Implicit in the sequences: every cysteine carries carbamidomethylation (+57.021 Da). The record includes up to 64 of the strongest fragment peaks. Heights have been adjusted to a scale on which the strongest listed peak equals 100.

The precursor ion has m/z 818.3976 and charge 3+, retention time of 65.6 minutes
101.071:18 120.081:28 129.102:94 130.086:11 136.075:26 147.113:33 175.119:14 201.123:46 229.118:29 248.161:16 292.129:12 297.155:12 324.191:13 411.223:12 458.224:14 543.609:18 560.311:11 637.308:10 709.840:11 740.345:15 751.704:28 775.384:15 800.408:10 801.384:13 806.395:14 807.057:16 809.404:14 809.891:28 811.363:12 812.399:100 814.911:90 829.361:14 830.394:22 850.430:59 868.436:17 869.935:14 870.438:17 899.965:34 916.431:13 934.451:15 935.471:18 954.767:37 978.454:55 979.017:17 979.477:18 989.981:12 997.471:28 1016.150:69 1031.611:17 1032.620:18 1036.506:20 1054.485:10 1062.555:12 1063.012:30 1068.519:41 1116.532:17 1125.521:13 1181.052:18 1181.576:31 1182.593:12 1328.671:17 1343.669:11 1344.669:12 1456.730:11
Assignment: EAKEQENPAQFLAEKEAEYTK
Probability: 99%
Modifications: none
Precursor error: -2.0 ppm
Explained intensity: 49%
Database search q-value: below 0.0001
Precursor neutral mass: 2452.171 Da
Fragment annotation:
- 101.071: immonium Q
- 120.081: immonium F
- 129.102: y(1)-H2O
- 130.086: y(1)-NH3
- 136.075: immonium Y
- 147.113: y(1)
- 248.161: y(2)
- 297.155: y(5)-H2O(2+)
- 411.223: y(3)
- 458.224: b(4)
- 740.345: y(6)
- 751.704: y(19)(3+)
- 775.384: y(20)(3+)
- 811.363: b(7)-H2O
- 812.399: precursor-H2O(3+)
- 829.361: b(7)
- 850.430: y(7)-H2O
- 868.436: y(7)
- 869.935: y(15)(2+)
- 870.438: y(15)(2+) M+1
- 934.451: y(16)(2+)
- 979.477: y(8)-H2O
- 989.981: y(17)-NH3(2+)
- 997.471: b(9)
- 1054.485: y(18)-NH3(2+)
- 1063.012: y(18)(2+)
- 1068.519: y(9)
- 1125.521: b(10)
- 1328.671: y(11)
- 1456.730: b(13)

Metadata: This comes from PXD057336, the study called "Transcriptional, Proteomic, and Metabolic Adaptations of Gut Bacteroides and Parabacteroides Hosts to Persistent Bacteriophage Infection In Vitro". Protease: trypsin. Acquisition details: instrument Orbitrap Exploris 480, fragmentation HCD.